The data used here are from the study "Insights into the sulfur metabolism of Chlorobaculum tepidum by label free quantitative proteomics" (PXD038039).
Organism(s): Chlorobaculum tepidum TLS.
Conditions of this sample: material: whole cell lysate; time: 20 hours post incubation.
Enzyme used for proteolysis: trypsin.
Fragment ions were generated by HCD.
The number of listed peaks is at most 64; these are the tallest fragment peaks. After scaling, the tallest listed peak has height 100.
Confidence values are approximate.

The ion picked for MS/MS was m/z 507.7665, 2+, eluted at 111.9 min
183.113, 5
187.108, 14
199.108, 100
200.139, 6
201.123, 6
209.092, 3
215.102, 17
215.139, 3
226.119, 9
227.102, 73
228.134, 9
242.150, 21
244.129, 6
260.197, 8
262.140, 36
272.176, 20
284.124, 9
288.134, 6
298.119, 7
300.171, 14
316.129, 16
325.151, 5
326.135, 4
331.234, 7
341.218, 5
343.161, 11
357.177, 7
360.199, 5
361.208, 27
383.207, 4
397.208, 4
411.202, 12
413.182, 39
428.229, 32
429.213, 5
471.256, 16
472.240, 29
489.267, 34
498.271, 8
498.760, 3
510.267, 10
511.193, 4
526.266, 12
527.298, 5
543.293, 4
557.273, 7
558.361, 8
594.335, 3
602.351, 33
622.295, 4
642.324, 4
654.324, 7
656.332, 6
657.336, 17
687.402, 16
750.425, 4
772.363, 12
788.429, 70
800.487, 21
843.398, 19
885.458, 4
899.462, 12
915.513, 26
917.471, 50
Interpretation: PEWIQVDK
Confidence: almost certain, 99%
PTMs: none | Formula: C47H71N11O14 | Error: +0.2 ppm | Matched intensity: 76% | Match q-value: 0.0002 | Protein's organism: Chlorobaculum tepidum | Specificity: one end was not made by the enzyme | Stretches of unproven order: D7-K8
Peak identities: internal-VD-CO (187.108), a2 (199.108), internal-QV-CO (200.139), b2-H2O (209.092), internal-VD (215.102), b2 (227.102), internal-QV (228.134), internal-IQ (242.150), y2-H2O (244.129), y2 (262.140), internal-WI-CO (272.176), internal-EW-CO (288.134), internal-EW-H2O (298.119), internal-WI (300.171), internal-EW (316.129), internal-IQV (341.218), internal-QVD (343.161), y3 (361.208), internal-EWI-H2O (411.202), b3 (413.182), internal-WIQ (428.229), internal-EWI (429.213), y4-H2O (471.256), y4-NH3 (472.240), y4 (489.267), a4 (498.271), p-H2O 2+ (498.760), b4 (526.266), internal-WIQV (527.298), internal-EWIQ (557.273), y5 (602.351), b5 (654.324), y6 (788.429), y7-H2O (899.462), y7 (917.471)